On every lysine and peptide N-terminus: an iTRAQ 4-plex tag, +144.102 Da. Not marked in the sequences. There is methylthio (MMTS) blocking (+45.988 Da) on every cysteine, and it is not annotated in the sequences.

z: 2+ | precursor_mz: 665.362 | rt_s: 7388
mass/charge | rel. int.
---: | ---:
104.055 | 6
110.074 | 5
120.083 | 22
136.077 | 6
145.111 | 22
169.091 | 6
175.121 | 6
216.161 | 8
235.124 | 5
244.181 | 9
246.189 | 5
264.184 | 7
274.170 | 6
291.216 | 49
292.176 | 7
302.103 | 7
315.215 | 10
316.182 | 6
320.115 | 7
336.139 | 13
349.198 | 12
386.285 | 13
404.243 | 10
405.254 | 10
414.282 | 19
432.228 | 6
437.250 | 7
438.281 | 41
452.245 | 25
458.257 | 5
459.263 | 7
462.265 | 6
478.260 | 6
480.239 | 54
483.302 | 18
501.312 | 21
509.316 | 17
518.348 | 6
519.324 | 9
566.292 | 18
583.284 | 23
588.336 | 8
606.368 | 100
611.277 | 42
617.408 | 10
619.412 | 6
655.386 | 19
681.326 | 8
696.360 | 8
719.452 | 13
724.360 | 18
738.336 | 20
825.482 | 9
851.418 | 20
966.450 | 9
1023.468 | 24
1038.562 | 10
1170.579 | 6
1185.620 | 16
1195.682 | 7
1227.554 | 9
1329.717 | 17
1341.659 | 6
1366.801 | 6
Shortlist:
#1 FGMMIPAFK	confident, 99%
Calculated monoisotopic mass: 1328.7229 Da
Backbone bonds with an ion: 8 of 8
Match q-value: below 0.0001
Protein match: Sulfide-quinone reductase (AFE_1792, B7JBP8)
Location: 257-265
Taxon: Acidithiobacillus ferrooxidans
Precursor neutral mass: 1328.709 Da
Fragment ions: 104.06: imm M; 120.08: imm F; 264.18: a1+; 291.22: y1+; 292.18: b1+; 349.20: b2+; 438.28: y2+; 452.25: a3+; 480.24: b3+; 509.32: y3+; 583.28: a4+; 606.37: y4+; 611.28: b4+; 719.45: y5+; 724.36: b5+; 1038.56: y8+; 1329.72: p+
Likely also present: VAVSPGIGFGDLGDEYVR, 3+, precursor 665.68. Ions: 315.22: b2+; 414.28: b3+; 437.25: y3+; 501.31: b4+; 566.29: y4+; 655.39: b6+; 738.34: y6+; 851.42: y7+; 966.45: y8+; 1023.47: y9+; 1227.55: y11+

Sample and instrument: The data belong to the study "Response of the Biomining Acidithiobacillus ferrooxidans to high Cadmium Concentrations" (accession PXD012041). Derived from Acidithiobacillus ferrooxidans ATCC 53993. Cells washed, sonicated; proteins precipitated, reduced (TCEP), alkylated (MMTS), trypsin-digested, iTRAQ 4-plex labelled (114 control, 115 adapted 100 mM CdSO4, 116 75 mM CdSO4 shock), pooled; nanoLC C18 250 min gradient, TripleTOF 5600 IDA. The protease here was trypsin. Instrument | TripleTOF 5600.